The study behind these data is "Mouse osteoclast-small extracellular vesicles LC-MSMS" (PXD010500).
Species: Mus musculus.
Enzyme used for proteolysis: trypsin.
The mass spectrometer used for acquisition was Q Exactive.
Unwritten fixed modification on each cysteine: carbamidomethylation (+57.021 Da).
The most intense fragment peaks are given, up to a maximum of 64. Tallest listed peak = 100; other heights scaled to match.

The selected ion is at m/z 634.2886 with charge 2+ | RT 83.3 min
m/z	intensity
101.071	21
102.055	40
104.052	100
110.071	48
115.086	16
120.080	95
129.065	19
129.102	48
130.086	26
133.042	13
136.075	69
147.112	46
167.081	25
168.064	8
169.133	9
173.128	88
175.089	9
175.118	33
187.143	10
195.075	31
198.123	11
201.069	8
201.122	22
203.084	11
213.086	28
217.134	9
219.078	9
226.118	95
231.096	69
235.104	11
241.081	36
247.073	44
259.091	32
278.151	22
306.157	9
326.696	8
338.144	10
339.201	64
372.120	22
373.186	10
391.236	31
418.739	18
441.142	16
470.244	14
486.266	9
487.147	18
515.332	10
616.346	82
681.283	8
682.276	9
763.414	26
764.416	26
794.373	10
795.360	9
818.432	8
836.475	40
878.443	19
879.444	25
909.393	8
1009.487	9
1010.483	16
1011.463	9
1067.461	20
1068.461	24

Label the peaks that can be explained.
101.071 → immonium Q
102.055 → a1
104.052 → immonium M
120.080 → immonium F
129.102 → y1-H2O
130.086 → y1-NH3
147.112 → y1
231.096 → a2
241.081 → b2-H2O
259.091 → b2
278.151 → y2
339.201 → int. PQL
372.120 → b3-H2O
373.186 → int. FPQ
391.236 → y3
470.244 → int. PQLM
486.266 → int. FPQL
487.147 → b4-H2O
616.346 → y5
763.414 → y6
878.443 → y7
1009.487 → y8

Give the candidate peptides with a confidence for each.
#1 EEMDFPQLMK (confidence 0.99)

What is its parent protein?
Eukaryotic translation initiation factor 3 subunit D (Eif3d, O70194), residues 172 to 181.

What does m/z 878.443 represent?
Ion: y7. m/z: 878.443. Corresponds to the last 7 residues (DFPQLMK), charge 1+.